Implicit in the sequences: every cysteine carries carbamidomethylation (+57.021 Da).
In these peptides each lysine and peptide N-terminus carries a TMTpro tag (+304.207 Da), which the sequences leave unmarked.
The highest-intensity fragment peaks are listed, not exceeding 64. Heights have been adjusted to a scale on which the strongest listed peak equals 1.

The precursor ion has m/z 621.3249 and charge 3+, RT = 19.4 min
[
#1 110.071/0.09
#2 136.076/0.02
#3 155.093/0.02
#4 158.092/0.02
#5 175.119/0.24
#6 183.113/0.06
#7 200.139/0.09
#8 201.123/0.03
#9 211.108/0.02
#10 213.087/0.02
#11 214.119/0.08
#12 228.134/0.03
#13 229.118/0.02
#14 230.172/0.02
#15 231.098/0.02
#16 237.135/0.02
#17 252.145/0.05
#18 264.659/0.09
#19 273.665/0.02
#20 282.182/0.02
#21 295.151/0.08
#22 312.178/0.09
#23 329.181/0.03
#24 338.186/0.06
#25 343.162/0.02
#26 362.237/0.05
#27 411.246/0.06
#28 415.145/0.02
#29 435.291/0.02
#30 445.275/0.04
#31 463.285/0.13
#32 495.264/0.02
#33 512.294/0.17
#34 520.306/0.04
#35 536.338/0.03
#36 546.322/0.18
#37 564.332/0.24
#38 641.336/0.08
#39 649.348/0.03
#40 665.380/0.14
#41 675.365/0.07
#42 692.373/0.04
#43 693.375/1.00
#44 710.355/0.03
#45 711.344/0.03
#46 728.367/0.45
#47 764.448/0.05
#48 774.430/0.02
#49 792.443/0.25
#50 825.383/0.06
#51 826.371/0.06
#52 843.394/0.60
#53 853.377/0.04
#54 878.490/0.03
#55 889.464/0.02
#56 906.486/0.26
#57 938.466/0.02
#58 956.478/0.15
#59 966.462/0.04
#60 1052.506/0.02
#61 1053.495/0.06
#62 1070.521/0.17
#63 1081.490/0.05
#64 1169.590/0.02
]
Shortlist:
  GTTEVNIDSETVHR	99%
Modifications: only the fixed ones
Monoisotopic mass: 1860.9502 Da
Precursor mass error: +1.4 ppm
Bond coverage: 13 of 13
Species: Homo sapiens
Precursor neutral mass: 1860.953 Da
Peak annotations: immonium H 110.071; y1-NH3 158.092; y1 175.119; TV-H2O internal 183.113; NI-CO internal 200.139; TV internal 201.123; EV-H2O internal 211.108; TE-H2O internal 213.087; VN internal 214.119; NI internal 228.134; EV internal 229.118; TE internal 231.098; VH internal 237.135; y2-NH3 295.151; y2 312.178; EVN internal 343.162; b1 362.237; y3 411.246; a2 435.291; b2-H2O 445.275; b2 463.285; y4-NH3 495.264; y4 512.294; a3 536.338; b3-H2O 546.322; b3 564.332; y5 641.336; a4 665.380; b4-H2O 675.365; b4 693.375; y6-H2O 710.355; y6-NH3 711.344; y6 728.367; a5 764.448; b5-H2O 774.430; b5 792.443; y7-H2O 825.383; y7-NH3 826.371; y7 843.394; a6 878.490; b6-NH3 889.464; b6 906.486; y8-H2O 938.466; y8 956.478; y9-H2O 1052.506; y9-NH3 1053.495; y9 1070.521; y10 1169.590

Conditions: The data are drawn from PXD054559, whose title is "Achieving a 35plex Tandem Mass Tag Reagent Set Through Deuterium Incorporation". The analysed material came from Homo sapiens. Conditions of this sample: material: cells. Cleavage enzyme: trypsin. Fragmentation: HCD.